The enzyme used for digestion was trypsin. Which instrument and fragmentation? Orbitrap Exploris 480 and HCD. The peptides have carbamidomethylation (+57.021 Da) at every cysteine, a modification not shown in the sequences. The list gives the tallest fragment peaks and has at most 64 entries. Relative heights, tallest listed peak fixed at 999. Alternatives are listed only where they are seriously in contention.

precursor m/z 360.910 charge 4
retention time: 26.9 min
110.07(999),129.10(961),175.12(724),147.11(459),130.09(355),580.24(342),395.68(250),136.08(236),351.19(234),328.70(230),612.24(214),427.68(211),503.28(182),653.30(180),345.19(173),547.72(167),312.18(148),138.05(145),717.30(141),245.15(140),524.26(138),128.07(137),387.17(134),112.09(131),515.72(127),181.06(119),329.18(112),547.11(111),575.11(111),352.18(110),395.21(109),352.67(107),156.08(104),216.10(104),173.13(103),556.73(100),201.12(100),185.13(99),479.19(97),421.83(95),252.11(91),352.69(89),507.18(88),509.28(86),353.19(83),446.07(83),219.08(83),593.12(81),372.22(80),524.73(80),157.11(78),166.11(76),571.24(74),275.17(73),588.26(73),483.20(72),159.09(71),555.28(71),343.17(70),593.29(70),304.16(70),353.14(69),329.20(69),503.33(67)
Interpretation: LSQEEHEEM[Oxidation]HR
Confidence: 99%
PTMs: oxidation on M9
Formula: C57H89N19O23S
Calculated monoisotopic mass: 1439.6099 Da
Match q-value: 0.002
Measured neutral mass: 1439.611 Da
Assignments: 110.07: imm H | 112.09: imm R-NH3 | 157.11: y(1)-H2O | 173.13: a(2) | 175.12: y(1) | 201.12: b(2) | 312.18: y(2) | 329.18: b(3) | 395.21: y(3)-CH4SO | 395.68: y(6)-CH4SO++ | 427.68: y(6)++ | 483.20: b(8)-NH3++ | 524.26: y(4)-CH4SO | 524.73: y(8)-CH4SO++ | 547.72: y(8)-H2O++ | 556.73: y(8)++ | 588.26: y(4) | 612.24: y(9)-NH3++ | 653.30: y(5)-CH4SO | 717.30: y(5)